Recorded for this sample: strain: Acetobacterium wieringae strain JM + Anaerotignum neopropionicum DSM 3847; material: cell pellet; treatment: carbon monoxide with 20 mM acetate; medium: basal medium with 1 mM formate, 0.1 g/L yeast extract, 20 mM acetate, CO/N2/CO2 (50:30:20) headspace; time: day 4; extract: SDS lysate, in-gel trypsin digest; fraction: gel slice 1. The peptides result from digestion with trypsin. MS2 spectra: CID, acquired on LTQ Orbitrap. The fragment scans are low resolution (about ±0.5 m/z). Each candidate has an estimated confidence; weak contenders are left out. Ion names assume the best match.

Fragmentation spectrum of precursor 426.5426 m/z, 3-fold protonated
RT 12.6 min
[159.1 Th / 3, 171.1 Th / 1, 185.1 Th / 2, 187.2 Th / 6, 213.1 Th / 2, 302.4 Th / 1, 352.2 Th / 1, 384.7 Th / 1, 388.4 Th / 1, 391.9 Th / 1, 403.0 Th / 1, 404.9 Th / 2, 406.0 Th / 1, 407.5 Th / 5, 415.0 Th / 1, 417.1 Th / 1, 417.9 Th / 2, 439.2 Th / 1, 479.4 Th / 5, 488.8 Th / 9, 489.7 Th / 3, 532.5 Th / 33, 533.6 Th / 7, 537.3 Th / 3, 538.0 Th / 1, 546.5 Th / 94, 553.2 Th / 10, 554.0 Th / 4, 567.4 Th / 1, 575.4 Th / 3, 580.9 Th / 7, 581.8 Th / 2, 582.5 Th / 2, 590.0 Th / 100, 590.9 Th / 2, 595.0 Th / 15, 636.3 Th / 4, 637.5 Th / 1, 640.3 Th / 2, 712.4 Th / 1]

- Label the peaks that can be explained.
  159.1: a2
187.2: b2
407.5: y7^2+
488.8: y8^2+
537.3: y9-H2O^2+
546.5: y9^2+
575.4: y5
580.9: y10-H2O^2+
590.0: y10^2+

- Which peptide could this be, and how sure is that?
  1. VSDYTHAEVTR (prob. 99%)

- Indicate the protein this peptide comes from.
  HAMP domain-containing protein (FXB42_10260, A0A5D0WK57, Acetobacterium wieringae), residues 583 to 593; number of other genes with the same peptide: 2.

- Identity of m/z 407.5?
  m/z 407.5 is y7^2+: the last 7 residues (THAEVTR), charge 2+.

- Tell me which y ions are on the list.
  y5, y7, y8, y9 and y10.